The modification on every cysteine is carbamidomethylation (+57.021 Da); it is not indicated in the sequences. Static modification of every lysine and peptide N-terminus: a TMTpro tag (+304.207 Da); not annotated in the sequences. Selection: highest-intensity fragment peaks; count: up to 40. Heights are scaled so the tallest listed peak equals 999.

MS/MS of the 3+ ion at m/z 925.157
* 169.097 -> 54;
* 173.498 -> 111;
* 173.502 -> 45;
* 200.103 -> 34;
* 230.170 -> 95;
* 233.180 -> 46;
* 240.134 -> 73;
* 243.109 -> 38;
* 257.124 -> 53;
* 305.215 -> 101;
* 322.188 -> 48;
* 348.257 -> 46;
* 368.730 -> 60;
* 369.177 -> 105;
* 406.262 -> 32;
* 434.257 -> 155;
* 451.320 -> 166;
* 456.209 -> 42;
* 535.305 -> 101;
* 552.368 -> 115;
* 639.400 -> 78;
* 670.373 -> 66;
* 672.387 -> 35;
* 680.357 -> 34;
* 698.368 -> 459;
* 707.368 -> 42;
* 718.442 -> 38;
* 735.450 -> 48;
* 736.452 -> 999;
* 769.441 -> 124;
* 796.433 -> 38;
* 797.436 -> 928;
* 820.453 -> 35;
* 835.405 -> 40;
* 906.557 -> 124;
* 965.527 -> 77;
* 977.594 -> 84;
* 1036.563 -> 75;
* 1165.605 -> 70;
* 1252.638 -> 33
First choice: ETYVPAAESSSNQQAGLPSTK - 99%
PTMs: only the fixed ones; Calculated monoisotopic mass: 2772.4427 Da; Share of listed intensity explained: 87%; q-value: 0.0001; Protein match: RNA-binding protein 5 (Rbm5, B2GV05); Location: 503-523; Species: Rattus norvegicus
Explained peaks:
m/z 169.10: int. PA
m/z 200.10: int. QA
m/z 240.13: int. PAA
m/z 243.11: int. NQ
m/z 257.12: int. QQ
m/z 305.22: intact tag
m/z 368.73: y_4++
m/z 369.18: int. PAAE
m/z 406.26: a_1
m/z 434.26: b_1
m/z 451.32: y_1
m/z 456.21: int. PAAES
m/z 535.31: b_2
m/z 552.37: y_2
m/z 639.40: y_3
m/z 670.37: a_3
m/z 680.36: b_3-H2O
m/z 698.37: b_3
m/z 718.44: y_4-H2O
m/z 736.45: y_4
m/z 769.44: a_4
m/z 797.44: b_4
m/z 906.56: y_6
m/z 965.53: b_6
m/z 977.59: y_7
m/z 1036.56: b_7
m/z 1165.61: b_8
m/z 1252.64: b_9

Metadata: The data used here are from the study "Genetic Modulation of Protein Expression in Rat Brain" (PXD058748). The origin of the sample is Rattus norvegicus. Sample conditions: material: whole brain. The digesting enzyme was trypsin. Acquisition: HCD on Orbitrap Fusion.